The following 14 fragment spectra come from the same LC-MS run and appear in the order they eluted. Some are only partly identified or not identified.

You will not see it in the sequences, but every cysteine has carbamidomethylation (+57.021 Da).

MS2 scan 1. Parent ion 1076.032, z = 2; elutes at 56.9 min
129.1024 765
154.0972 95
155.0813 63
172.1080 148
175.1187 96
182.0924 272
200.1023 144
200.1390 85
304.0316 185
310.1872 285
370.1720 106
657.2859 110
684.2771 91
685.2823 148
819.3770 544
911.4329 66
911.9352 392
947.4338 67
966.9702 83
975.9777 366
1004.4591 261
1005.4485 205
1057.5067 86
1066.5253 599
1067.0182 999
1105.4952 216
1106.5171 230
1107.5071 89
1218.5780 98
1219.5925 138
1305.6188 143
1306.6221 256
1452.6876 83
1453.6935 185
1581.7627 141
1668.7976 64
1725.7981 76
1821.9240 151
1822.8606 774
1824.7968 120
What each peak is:
172.1080: a2
175.1187: y1
182.0924: b2-H2O
200.1023: b2
310.1872: b3-H2O
370.1720: int(GQPS)
819.3770: y8
911.4329: y19²⁺
911.9352: y19²⁺ M+1
947.4338: y9
966.9702: y20-NH3²⁺
1004.4591: y10
1105.4952: y11
1218.5780: y12
1305.6188: y13
1306.6221: y13 M+1
1452.6876: y14
1453.6935: y14 M+1
First choice: QAKPGSGAFSLTGQPSACGTAR picked at isotope +2
Chance of being right: 90%
Theoretical neutral mass: 2148.0382 Da; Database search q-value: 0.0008

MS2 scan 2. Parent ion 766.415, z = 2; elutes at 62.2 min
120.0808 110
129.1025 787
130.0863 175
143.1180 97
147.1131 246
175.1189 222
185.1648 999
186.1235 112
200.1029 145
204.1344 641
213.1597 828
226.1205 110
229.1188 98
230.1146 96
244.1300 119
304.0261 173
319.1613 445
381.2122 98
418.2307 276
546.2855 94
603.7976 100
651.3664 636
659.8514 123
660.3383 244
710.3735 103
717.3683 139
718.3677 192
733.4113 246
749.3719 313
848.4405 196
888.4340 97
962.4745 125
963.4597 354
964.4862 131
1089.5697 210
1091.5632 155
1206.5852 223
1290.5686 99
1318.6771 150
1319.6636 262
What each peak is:
129.1025: y1-H2O
130.0863: y1-NH3
147.1131: y1
185.1648: a2
186.1235: y2-H2O
204.1344: y2
213.1597: b2
229.1188: int(ID)
244.1300: int(DK)
319.1613: y3
418.2307: y4
546.2855: y10²⁺
603.7976: y11²⁺
660.3383: y12²⁺
733.4113: y7
848.4405: y8
963.4597: y9
1091.5632: y10
1206.5852: y11
1319.6636: y12
First choice: IVIDKDN(+0.98)TTIVDGK
Chance of being right: 99%
Theoretical neutral mass: 1530.8141 Da; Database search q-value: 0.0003

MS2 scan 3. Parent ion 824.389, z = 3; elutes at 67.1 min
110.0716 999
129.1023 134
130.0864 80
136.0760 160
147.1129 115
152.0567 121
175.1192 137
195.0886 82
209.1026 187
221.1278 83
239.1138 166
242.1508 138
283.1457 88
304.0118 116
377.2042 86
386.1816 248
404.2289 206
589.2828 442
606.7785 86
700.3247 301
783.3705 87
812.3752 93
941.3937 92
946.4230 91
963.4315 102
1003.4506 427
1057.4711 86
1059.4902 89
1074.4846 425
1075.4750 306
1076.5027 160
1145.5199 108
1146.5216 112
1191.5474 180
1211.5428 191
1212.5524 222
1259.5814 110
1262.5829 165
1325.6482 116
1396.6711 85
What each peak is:
110.0716: imm H
136.0760: imm Y
175.1192: y1
209.1026: int(HA)
239.1138: b2
404.2289: y3
783.3705: y6
946.4230: y7
1003.4506: y8
1074.4846: b9
1075.4750: b19-NH3²⁺
1145.5199: b10
1146.5216: b10 M+1
1211.5428: y10
1212.5524: y10 M+1
First choice: HTNYTQDTLALHAGYTYDTQR picked at isotope +2
Chance of being right: 65%
Other contenders: HTNYTQ(+0.98)DTLALHAGYTYDTQR picked at isotope +1 (15%); HTN(+0.98)YTQDTLALHAGYTYDTQR picked at isotope +1 (10%)

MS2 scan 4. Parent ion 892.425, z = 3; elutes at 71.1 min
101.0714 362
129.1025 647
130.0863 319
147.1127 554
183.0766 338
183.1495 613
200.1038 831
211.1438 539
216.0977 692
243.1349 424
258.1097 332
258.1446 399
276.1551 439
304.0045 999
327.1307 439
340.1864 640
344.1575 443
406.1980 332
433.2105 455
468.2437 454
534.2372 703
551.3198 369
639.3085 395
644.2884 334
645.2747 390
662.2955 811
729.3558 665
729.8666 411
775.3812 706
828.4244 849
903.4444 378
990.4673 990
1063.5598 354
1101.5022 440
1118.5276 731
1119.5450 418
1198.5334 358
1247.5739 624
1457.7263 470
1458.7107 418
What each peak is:
101.0714: imm Q
129.1025: y1-H2O
130.0863: y1-NH3
147.1127: y1
183.0766: b2-NH3
183.1495: int(PL-CO)
200.1038: b2
211.1438: int(PL)
216.0977: int(NT)
243.1349: int(LE)
258.1097: int(EQ)
258.1446: y2-H2O
276.1551: y2
340.1864: int(PLE)
344.1575: int(QNT)
468.2437: int(PLEQ)
534.2372: y4
639.3085: b6-NH3
644.2884: y5-H2O
645.2747: y5-NH3
662.2955: y5
729.3558: y12²⁺
775.3812: y6
903.4444: y7
990.4673: y8
1101.5022: y9-NH3
1118.5276: y9
1198.5334: b11-H2O
1247.5739: y10
1457.7263: y12
First choice: AQNTQLEESQSPLEQSQIQEEEK picked at isotope +2
Chance of being right: 99%
Theoretical neutral mass: 2672.2413 Da; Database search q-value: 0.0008

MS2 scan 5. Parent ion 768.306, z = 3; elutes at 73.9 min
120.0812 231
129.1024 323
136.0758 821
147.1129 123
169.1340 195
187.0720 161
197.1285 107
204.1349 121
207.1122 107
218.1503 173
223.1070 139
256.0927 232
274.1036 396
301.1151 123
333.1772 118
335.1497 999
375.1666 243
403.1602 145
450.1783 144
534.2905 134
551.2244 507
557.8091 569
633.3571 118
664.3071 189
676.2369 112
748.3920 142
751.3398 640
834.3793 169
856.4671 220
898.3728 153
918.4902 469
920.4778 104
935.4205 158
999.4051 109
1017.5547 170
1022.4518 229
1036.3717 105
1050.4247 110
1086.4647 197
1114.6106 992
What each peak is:
136.0758: imm Y
301.1151: b3
335.1497: y2
450.1783: y3
551.2244: y4
664.3071: y5
676.2369: b6
751.3398: y6
834.3793: y7-CH4SO
898.3728: y7
935.4205: y8-CH4SO
1022.4518: y9-CH4SO
1036.3717: b9-H2O
1086.4647: y9
First choice: N(+0.98)GQTNCYQSYSTM(+15.99)SITDCR
Chance of being right: 95%
Theoretical neutral mass: 2301.8936 Da; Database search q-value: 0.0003

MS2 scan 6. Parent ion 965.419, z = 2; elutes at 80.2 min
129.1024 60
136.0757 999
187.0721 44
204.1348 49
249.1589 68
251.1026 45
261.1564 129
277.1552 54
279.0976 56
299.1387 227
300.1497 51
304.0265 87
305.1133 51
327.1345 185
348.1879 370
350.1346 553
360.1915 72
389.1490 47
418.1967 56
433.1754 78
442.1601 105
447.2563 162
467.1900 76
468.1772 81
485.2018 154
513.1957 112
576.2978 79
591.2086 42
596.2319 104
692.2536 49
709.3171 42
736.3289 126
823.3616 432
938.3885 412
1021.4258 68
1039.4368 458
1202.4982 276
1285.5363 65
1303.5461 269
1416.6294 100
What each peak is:
129.1024: y1-H2O
136.0757: imm Y
187.0721: b2
204.1348: y2
249.1589: int(YL-CO)
251.1026: int(DY-CO)
261.1564: y3
277.1552: int(YL)
279.0976: int(DY)
299.1387: int(YY-CO)
327.1345: int(YY)
348.1879: y4
350.1346: b3
389.1490: int(CEV)
442.1601: int(DYY)
447.2563: y5
485.2018: a4
513.1957: b4
576.2978: y6
709.3171: b6-H2O
736.3289: y7
823.3616: y8
938.3885: y9
1021.4258: y10-H2O
1039.4368: y10
1202.4982: y11
1285.5363: y12-H2O
1303.5461: y12
1416.6294: y13
First choice: ADYYLTYTN(+0.98)SCEVSGGK picked at isotope +1
Chance of being right: 90%
Theoretical neutral mass: 1927.8146 Da

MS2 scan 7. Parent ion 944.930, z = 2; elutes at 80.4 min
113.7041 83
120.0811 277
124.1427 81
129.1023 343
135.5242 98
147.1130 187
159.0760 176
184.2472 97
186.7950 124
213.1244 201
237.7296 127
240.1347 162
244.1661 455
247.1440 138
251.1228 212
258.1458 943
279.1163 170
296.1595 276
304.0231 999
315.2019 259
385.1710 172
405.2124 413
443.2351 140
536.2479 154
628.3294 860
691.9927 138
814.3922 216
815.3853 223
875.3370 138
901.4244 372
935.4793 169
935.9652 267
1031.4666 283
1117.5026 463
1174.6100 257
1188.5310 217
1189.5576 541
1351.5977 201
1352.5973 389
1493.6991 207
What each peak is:
120.0811: imm F
129.1023: y1-H2O
147.1130: y1
159.0760: b2
240.1347: b3-H2O
244.1661: y2
247.1440: int(VF)
251.1228: int(FM-CO)
258.1458: b3
279.1163: int(FM)
315.2019: y3
385.1710: int(GEPT)
405.2124: b4
536.2479: b5
628.3294: y6
814.3922: y8
901.4244: y9
1117.5026: y11
1188.5310: y12
1351.5977: y13
1352.5973: y13 M+1
First choice: SAVFMYASESGEPTDAPK picked at isotope +2
Chance of being right: 99%
Theoretical neutral mass: 1885.8404 Da; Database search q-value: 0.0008

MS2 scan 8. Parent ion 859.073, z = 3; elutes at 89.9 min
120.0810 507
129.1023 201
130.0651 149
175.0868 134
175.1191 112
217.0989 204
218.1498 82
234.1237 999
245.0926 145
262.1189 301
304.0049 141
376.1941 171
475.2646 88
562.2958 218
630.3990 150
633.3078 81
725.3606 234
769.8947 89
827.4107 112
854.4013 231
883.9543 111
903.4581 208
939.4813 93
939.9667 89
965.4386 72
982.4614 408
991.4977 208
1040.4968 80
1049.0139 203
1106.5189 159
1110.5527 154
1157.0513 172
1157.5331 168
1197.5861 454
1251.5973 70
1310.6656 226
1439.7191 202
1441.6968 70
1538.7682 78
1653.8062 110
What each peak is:
120.0810: imm F
175.1191: y1
234.1237: a2
245.0926: b2-NH3
262.1189: b2
376.1941: y3
475.2646: y4
562.2958: y5
725.3606: y6
769.8947: y13²⁺
827.4107: y14²⁺
854.4013: y7
883.9543: y15²⁺
965.4386: y8-NH3
982.4614: y8
991.4977: y17²⁺
1040.4968: y18-NH3²⁺
1049.0139: y18²⁺
1106.5189: y19²⁺
1110.5527: y9
1157.0513: y20²⁺
1197.5861: y10
1310.6656: y11
1439.7191: y12
1538.7682: y13
1653.8062: y14
First choice: NFTDN(+0.98)SQLDVEISKQEYSVSNR picked at isotope +1
Chance of being right: 90%
Theoretical neutral mass: 2573.1882 Da

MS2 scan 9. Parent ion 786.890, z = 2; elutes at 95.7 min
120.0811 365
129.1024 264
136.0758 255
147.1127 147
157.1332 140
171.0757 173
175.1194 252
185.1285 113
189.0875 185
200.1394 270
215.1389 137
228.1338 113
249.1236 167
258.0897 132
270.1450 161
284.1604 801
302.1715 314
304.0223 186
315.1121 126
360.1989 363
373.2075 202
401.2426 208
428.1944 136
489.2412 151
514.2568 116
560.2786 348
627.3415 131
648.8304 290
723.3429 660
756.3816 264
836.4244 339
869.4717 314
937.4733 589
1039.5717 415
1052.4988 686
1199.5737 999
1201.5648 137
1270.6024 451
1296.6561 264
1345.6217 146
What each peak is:
120.0811: imm F
136.0758: imm Y
157.1332: int(LA-CO)
171.0757: b2-H2O
175.1194: y1
185.1285: int(LA)
189.0875: b2
215.1389: int(TL)
284.1604: b3-H2O
302.1715: b3
360.1989: y3
373.2075: b4
489.2412: y4
560.2786: y5
723.3429: y6
836.4244: y7
937.4733: y8
1052.4988: y9
1199.5737: y10
1270.6024: y11
First choice: STLAFDTLYAEGQR picked at isotope +1
Chance of being right: 99%
Theoretical neutral mass: 1570.7627 Da; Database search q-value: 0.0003

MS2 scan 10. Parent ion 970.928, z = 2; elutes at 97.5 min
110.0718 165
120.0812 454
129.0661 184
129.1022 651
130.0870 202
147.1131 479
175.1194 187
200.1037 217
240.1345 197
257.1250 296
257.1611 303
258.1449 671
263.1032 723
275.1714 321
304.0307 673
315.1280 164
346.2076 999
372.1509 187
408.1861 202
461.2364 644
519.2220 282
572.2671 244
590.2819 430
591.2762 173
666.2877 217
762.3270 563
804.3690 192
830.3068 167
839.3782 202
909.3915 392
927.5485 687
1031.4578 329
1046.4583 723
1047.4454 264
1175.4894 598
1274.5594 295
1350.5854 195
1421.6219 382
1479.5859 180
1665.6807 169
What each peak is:
110.0718: imm H
120.0812: imm F
129.0661: int(AG)
129.1022: y1-H2O
130.0870: y1-NH3
147.1131: y1
200.1037: int(AQ)
257.1250: int(AGQ)
257.1611: y2-H2O
258.1449: y2-NH3
263.1032: b2
275.1714: y2
315.1280: int(N(+0.98)AQ)
346.2076: y3
372.1509: int(DAGQ)
461.2364: y4
519.2220: b5
572.2671: y5-H2O
590.2819: y5
666.2877: b6
762.3270: y7
839.3782: y15²⁺
909.3915: y8
1031.4578: b9
1046.4583: y9
1175.4894: y10
1274.5594: y11
1350.5854: b12
1421.6219: y12
1665.6807: b15
First choice: FDAGQFVEHFGDEN(+0.98)AQK picked at isotope +1
Chance of being right: 90%
Theoretical neutral mass: 1938.8384 Da

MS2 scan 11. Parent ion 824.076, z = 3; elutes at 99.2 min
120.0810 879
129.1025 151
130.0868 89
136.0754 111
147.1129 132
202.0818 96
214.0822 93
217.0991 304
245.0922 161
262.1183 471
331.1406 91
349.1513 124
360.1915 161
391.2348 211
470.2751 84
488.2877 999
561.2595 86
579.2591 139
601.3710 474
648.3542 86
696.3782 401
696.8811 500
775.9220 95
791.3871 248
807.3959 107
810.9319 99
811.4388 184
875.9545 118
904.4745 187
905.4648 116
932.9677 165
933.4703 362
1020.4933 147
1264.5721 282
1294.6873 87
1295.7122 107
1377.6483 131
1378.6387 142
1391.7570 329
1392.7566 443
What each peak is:
120.0810: imm F
129.1025: y1-H2O
130.0868: y1-NH3
147.1129: y1
202.0818: int(NS)
245.0922: b2-NH3
262.1183: b2
331.1406: b3-H2O
349.1513: b3
391.2348: y3
470.2751: y4-H2O
488.2877: y4
601.3710: y5
696.3782: y12²⁺
696.8811: y12²⁺ M+1
810.9319: y15²⁺
811.4388: y15²⁺ M+1
932.9677: y17²⁺
933.4703: y17²⁺ M+1
1294.6873: y11
1391.7570: y12
1392.7566: y12 M+1
First choice: FNSSGIN(+0.98)EAGTPPPRPMDIPPFK
Chance of being right: 90%
Theoretical neutral mass: 2469.1998 Da

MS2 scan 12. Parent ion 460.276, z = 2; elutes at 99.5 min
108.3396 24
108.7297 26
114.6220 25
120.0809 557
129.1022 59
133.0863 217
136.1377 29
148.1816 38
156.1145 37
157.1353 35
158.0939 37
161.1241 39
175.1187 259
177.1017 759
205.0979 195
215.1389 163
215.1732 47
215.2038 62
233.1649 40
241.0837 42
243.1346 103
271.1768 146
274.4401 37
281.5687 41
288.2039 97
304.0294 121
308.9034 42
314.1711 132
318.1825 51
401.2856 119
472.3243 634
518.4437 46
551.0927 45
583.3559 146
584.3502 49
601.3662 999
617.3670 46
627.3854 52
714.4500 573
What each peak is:
120.0809: imm F
158.0939: y1-NH3
175.1187: y1
177.1017: a2
205.0979: b2
215.1389: int(IE-CO)
243.1346: int(IE)
271.1768: y2-NH3
288.2039: y2
314.1711: int(IEA)
318.1825: b3
401.2856: y3
472.3243: y4
583.3559: y5-H2O
601.3662: y5
714.4500: y6
First choice: GFIEAIIR picked at isotope +1
Chance of being right: 99%
Theoretical neutral mass: 917.5335 Da; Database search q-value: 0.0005

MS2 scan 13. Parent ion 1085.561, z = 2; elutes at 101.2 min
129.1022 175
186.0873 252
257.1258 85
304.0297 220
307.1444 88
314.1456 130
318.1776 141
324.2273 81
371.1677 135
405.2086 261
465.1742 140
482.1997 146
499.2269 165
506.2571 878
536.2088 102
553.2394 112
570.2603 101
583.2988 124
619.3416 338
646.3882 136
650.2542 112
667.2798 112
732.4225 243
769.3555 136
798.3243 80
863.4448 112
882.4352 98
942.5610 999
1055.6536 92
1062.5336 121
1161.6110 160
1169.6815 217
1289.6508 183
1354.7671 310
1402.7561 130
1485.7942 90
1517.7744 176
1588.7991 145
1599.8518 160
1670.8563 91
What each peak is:
129.1022: y1-H2O
186.0873: b2
257.1258: b3
314.1456: int(ANQ)
318.1776: y3
324.2273: int(LPL)
371.1677: b4
405.2086: y4
482.1997: b5-NH3
499.2269: b5
506.2571: y5
553.2394: b6-NH3
570.2603: b6
619.3416: y6
667.2798: b7-NH3
732.4225: y7
798.3243: b8-NH3
942.5610: y9
1055.6536: y10
1169.6815: y11
1354.7671: y13
1485.7942: y14
1599.8518: y15
First choice: ANANQANMGQNLPLLITSGNK picked at isotope +1
Chance of being right: 99%
Theoretical neutral mass: 2168.1008 Da; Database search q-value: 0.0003

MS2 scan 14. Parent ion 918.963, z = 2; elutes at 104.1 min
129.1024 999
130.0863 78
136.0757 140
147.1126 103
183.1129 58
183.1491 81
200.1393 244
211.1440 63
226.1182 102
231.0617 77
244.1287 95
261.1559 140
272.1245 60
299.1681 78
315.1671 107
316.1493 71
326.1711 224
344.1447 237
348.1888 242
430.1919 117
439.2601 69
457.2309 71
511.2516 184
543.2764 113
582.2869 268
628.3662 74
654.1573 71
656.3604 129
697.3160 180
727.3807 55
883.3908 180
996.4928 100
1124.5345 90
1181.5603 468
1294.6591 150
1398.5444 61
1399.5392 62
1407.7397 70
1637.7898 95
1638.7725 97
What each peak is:
129.1024: y1-H2O
130.0863: y1-NH3
136.0757: imm Y
147.1126: y1
183.1129: b2-NH3
200.1393: b2
231.0617: int(N(+0.98)D)
244.1287: y2-NH3
261.1559: y2
315.1671: b3
344.1447: int(N(+0.98)DL)
348.1888: y3
430.1919: b4
457.2309: int(N(+0.98)DLI)
511.2516: y4
543.2764: b5
582.2869: y5
628.3662: a6
656.3604: b6
697.3160: y6
883.3908: y7
996.4928: y8
1124.5345: y10
1181.5603: y11
1294.6591: y12
1407.7397: y13
1637.7898: y15
First choice: AKN(+0.98)DLIGGALWDAYSNK
Chance of being right: 99%
Theoretical neutral mass: 1835.9054 Da; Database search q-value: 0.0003

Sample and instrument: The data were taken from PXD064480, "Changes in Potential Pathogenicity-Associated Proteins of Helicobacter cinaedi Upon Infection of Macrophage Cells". The sample derives from Helicobacter cinaedi CCUG 18818 = ATCC BAA-847. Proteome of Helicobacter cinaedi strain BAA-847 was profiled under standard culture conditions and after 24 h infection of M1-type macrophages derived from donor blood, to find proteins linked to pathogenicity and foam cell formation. Conditions of this sample: strain: ATCC BAA-847. The peptides come from proteins digested with trypsin. Instrument | Q Exactive HF.